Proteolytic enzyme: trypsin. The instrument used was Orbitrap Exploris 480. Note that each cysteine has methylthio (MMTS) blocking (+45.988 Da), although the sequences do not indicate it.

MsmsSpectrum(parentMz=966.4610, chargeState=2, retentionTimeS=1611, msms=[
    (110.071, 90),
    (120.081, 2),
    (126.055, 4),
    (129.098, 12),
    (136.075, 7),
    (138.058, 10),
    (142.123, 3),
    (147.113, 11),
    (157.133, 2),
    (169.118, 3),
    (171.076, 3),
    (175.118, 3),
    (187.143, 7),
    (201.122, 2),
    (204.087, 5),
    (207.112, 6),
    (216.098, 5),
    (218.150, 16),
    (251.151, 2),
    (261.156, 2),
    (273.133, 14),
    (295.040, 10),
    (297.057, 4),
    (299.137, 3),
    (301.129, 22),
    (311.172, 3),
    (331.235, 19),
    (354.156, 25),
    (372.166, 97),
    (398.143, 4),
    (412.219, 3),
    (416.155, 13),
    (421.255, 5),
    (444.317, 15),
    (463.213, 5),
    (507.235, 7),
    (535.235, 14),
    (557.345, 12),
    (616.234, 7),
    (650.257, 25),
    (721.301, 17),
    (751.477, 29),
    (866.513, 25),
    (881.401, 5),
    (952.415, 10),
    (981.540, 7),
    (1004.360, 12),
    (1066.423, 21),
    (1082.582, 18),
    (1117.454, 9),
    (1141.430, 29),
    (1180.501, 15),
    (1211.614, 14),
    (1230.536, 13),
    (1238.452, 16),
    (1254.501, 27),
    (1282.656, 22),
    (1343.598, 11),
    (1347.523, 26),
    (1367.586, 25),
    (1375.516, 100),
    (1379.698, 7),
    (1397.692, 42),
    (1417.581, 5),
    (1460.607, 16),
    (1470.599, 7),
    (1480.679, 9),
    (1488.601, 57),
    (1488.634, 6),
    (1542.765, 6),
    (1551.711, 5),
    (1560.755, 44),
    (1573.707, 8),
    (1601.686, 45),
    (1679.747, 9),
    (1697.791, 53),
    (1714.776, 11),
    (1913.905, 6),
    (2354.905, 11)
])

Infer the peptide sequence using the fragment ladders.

With a charge of 2+, the precursor at m/z 966.4610 amounts to 1930.907 Da as a neutral molecule.

We read the y series from the C-terminus, starting from water plus a proton (19.018):
y1 147.113: +128.095 = K
y2 218.150: +71.037 = A
y3 331.235: +113.085 = L/I
y4 444.317: +113.082 = L/I
y? 751.477: +307.160 = an unassigned stretch
y? 866.513: +115.036 = possibly D
y? 981.540: +115.027 = D
y? 1082.582: +101.042 = T
y? 1211.614: +129.032 = E
y? 1282.656: +71.042 = A
y? 1397.692: +115.036 = D
y? 1560.755: +163.063 = Y
MH+ exceeds the last y ion by 371.16, corresponding to an unassigned stretch

Starting from a proton (1.007), the b series reads from the N-terminus:
b? 372.166: +371.159 = an unassigned stretch
b? 535.235: +163.069 = Y
b? 650.257: +115.022 = D
b? 721.301: +71.044 = A
b? 1066.423: +345.122 = an unassigned stretch
b? 1238.452: +172.029 = a mass that would fit D + G
b? 1375.516: +137.064 = H
b? 1488.601: +113.085 = L/I
b? 1601.686: +113.085 = L/I
b? 1714.776: +113.090 = L/I
MH+ minus water minus the last b ion: 199.13 = a mass that would fit A + K

b 1238.452 plus y 751.477 differs from the neutral mass plus two protons by 57.01 = G

That gives [gap 371.159]YDAETD[gap 115.036]GHLLLAK; these steps do not settle the rest. L is written for L/I.

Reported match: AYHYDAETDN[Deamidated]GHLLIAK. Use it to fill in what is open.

- AYH: calculated 371.159, observed 371.159
- N[Deamidated]: calculated 115.027, observed 115.036
Whole peptide: calculated 1930.906 Da, measured 1930.907.

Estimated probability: 99%
What each peak is:
  147.113 y1+
  218.150 y2+
  331.235 y3+
  444.317 y4+
  751.477 y7+
  866.513 y8+
  981.540 y9+
  1082.582 y10+
  1211.614 y11+
  1282.656 y12+
  1397.692 y13+
  1560.755 y14+
  1697.791 y15+
  372.166 b3+
  535.235 b4+
  650.257 b5+
  721.301 b6+
  1066.423 b9+
  1238.452 b11+
  1375.516 b12+
  1488.601 b13+
  1601.686 b14+
  1714.776 b15+
  201.122 y2-NH3+
  1379.698 y13-H2O+
  1542.765 y14-H2O+
  354.156 b3-H2O+
  1470.599 b13-H2O+
  207.112 a2+
  507.235 a4+
  1347.523 a12+
  1460.607 a13+
  251.151 int HL
  273.133 int YH-CO
  301.129 int YH
  416.155 int HYD
  421.255 int GHLL
  110.071 imm. H
  136.075 imm. Y